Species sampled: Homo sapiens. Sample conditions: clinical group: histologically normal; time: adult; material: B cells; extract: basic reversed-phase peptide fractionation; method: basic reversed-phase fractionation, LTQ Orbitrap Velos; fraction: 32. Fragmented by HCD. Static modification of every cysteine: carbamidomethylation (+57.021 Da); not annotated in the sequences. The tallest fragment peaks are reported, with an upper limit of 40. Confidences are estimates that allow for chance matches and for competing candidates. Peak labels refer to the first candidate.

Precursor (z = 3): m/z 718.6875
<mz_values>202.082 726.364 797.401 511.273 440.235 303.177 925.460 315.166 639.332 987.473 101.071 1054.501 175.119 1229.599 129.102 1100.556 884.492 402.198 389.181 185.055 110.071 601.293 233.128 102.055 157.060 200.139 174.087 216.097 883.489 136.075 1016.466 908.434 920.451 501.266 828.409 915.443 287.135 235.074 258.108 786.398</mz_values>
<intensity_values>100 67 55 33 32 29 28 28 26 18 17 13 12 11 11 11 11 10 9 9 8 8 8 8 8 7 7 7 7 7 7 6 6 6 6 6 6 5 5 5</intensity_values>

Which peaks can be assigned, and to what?
175.119 = y1+ +R | 303.177 = y3+ +GA | 440.235 = y4+ +H | 511.273 = y5+ +A | 639.332 = y6+ +Q | 726.364 = y7+ +S | 797.401 = y8+ +A | 925.460 = y9+ +Q | 1054.501 = y10+ +E | 920.451 = y17++ | 202.082 = b2+ +SN | 315.166 = b3+ +L | 402.198 = b4+ +S | 601.293 = b6+ +QA | 987.473 = b9+ +KEE | 1100.556 = b10+ +L | 1229.599 = b11+ +E | 908.434 = y9-NH3+ | 185.055 = b2-NH3+ | 174.087 = a2+ | 200.139 = internal-AK | 216.097 = internal-SQ | 258.108 = internal-EQ | 287.135 = internal-SQA | 101.071 = immonium Q | 102.055 = immonium E | 110.071 = immonium H

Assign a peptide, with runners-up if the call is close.
- SNLSQAKEELEQASQAHGAR | very strong

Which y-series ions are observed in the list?
y1, y3, y4, y5, y6, y7, y8, y9, y10 and y17.